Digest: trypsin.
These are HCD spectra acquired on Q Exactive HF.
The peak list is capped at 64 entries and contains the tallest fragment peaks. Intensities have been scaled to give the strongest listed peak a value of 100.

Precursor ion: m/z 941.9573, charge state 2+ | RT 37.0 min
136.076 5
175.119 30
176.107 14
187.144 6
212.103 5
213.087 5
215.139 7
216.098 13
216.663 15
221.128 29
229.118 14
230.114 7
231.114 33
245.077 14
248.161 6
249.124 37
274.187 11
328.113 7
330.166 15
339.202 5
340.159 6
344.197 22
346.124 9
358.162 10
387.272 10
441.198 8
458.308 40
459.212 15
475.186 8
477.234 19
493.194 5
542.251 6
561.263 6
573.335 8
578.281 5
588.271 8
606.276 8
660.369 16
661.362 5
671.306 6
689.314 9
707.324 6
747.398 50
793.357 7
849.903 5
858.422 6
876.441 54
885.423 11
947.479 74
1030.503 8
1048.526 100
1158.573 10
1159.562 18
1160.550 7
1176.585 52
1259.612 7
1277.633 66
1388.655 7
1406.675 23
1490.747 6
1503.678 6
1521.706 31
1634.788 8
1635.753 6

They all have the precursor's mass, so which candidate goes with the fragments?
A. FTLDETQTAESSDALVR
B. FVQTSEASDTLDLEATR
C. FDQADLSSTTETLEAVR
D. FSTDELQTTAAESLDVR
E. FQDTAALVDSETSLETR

A, i.e. FTLDETQTAESSDALVR.

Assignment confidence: 0.99
Assignments:
- 1048.526: y10
- 947.479: y9
- 1277.633: y12
- 876.441: y8
- 1176.585: y11
- 747.398: y7
- 458.308: y4
- 249.124: b2
- 231.114: b2-H2O
- 1521.706: y14
- 175.119: y1
- 221.128: a2
- 1406.675: y13
- 344.197: b3-H2O
- 477.234: b4
- 1159.562: y11-NH3
- 660.369: y6
- 330.166: TLD internal
- 229.118: LD internal
- 245.077: DE internal
- 274.187: y2
- 358.162: LDE internal
- 387.272: y3
- 1158.573: y11-H2O
- 346.124: DET internal
- 689.314: b6-H2O
- 1634.788: y15
- 588.271: b5-H2O
- 606.276: b5
- 573.335: y5
- 230.114: TQ internal
- 1259.612: y12-H2O
- 215.139: TL internal
- 328.113: DET-H2O internal
- 1388.655: y13-H2O
- 707.324: b6
- 187.144: TL-CO internal
- 1503.678: y14-H2O
- 212.103: TQ-H2O internal
- 578.281: a5